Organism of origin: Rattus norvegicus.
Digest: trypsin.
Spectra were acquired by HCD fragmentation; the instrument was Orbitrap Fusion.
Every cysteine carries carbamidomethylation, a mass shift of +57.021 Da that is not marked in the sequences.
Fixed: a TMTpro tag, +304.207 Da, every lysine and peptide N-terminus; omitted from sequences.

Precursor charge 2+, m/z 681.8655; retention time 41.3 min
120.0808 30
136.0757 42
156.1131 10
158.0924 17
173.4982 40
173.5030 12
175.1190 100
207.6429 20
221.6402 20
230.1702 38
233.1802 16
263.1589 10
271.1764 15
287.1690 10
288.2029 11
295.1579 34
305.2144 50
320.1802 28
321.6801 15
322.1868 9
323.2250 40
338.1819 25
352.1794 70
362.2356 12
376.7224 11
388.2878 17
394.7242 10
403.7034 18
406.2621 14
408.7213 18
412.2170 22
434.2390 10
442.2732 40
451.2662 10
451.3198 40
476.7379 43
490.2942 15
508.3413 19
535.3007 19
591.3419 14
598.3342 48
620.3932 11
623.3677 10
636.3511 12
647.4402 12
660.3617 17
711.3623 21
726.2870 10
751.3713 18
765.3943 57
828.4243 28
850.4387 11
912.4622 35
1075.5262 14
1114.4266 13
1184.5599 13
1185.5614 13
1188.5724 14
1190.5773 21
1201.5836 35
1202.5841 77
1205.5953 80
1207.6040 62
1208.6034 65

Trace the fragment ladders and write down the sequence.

The neutral mass of the precursor (m/z 681.8655, 2+) is 1361.716 Da.

y ions read from the C-terminal end; the starting point is water plus a proton (19.018):
y1 175.1190: +156.1012 = R
y2 288.2029: +113.0839 = L/I
y3 451.2662: +163.0633 = Y
y4 598.3342: +147.0680 = F
y6 828.4243: +230.0901 = possibly E + T, or M + V
From the last y ion up to MH+: 534.30 = possibly E + T, or M + V, after taking off the terminal +304.21

Stepping through the b ions from the N-terminus, beginning from a proton (1.007):
b1 406.2621: +405.2548 = T with the terminal +304.21
b2 535.3007: +129.0386 = E
b3 636.3511: +101.0504 = T
b4 765.3943: +129.0432 = E
b5 912.4622: +147.0679 = F
b6 1075.5262: +163.0640 = Y
Difference between MH+ less water and the last b ion: 269.19 = possibly L/I + R

Match = TETEFYLR, mass (calc.) = 1361.715 Da. Caveat: nothing in these steps tells L from I.

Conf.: firm, 99%
Fragment assignments:
* 120.0808 = imm F
* 136.0757 = imm Y
* 158.0924 = y1-NH3+
* 175.1190 = y1+
* 271.1764 = y2-NH3+
* 288.2029 = y2+
* 305.2144 = whole tag
* 406.2621 = b1+
* 434.2390 = y3-NH3+
* 451.2662 = y3+
* 535.3007 = b2+
* 598.3342 = y4+
* 636.3511 = b3+
* 765.3943 = b4+
* 828.4243 = y6+
* 912.4622 = b5+
* 1075.5262 = b6+